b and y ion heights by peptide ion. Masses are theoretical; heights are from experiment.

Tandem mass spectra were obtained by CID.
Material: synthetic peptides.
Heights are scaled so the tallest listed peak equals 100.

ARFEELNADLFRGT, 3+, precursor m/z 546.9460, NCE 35
177.087	3	y2
228.146	4	b2
297.174	6	y5^2+
317.153	2	b5^2+
333.188	15	y3
354.687	5	y6^2+
373.695	17	b6^2+
375.214	3	b3
390.206	12	y7^2+
430.717	27	b7^2+
447.227	19	y8^2+
466.235	96	b8^2+
480.257	78	y4
503.769	7	y9^2+
504.257	11	b4
523.749	67	b9^2+
580.291	50	b10^2+
593.341	27	y5
632.812	2	y11^2+
633.299	34	b5
653.825	23	b11^2+
706.346	3	y12^2+
708.367	50	y6
731.875	100	b12^2+
746.383	31	b6
760.386	30	b13^2+
779.405	13	y7
784.397	39	y13^2+
860.426	20	b7
893.448	8	y8
931.463	4	b8
1046.490	17	b9
1159.574	1	b10

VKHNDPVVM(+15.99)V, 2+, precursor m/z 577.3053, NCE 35
228.171	5	b2
265.122	27	y2
297.653	4	b5^2+
364.190	11	y3
365.230	8	b3
445.248	11	b8^2+
463.258	10	y4
463.724	4	y8^2+
479.272	8	b4
518.766	100	b9^2+
527.771	39	y9^2+
560.311	96	y5
594.299	47	b5
675.338	5	y6
691.352	3	b6
789.381	3	y7
790.421	19	b7
889.489	57	b8
926.440	15	y8
1036.524	3	b9

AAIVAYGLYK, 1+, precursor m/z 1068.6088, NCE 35
310.176	6	y2
355.234	4	b4
423.260	19	y3
426.271	11	b5
480.282	60	y4
589.334	24	b6
643.345	99	y5
646.356	80	b7
714.382	100	y6
759.440	60	b8
813.451	38	y7
922.503	25	b9
926.535	15	y8
997.572	2	y9

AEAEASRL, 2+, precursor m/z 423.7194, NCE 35
132.102	2	y1
201.087	53	b2
272.124	16	b3
288.203	5	y2
323.680	12	y6^2+
358.172	21	b7^2+
375.235	17	y3
388.201	5	y7^2+
401.167	23	b4
446.272	29	y4
472.204	8	b5
559.236	3	b6
575.315	23	y5
646.352	100	y6
715.337	12	b7

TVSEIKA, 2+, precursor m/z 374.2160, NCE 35
201.123	35	b2
274.158	2	y5^2+
288.155	1	b3
329.692	7	b6^2+
331.234	4	y3
417.198	2	b4
460.277	2	y4
530.282	2	b5
547.309	100	y5
658.377	2	b6

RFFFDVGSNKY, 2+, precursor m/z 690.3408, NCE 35
304.177	2	b2
310.176	7	y2
334.174	2	y6^2+
424.219	4	y3
451.245	10	b3
478.735	2	b8^2+
511.251	3	y4
535.756	15	b9^2+
568.273	17	y5
598.314	17	b4
599.804	84	b10^2+
612.290	2	y10^2+
667.341	68	y6
713.341	100	b5
782.368	4	y7
812.409	58	b6
869.430	23	b7
929.436	2	y8
956.462	26	b8
1070.505	41	b9
1198.600	8	b10
1223.573	2	y10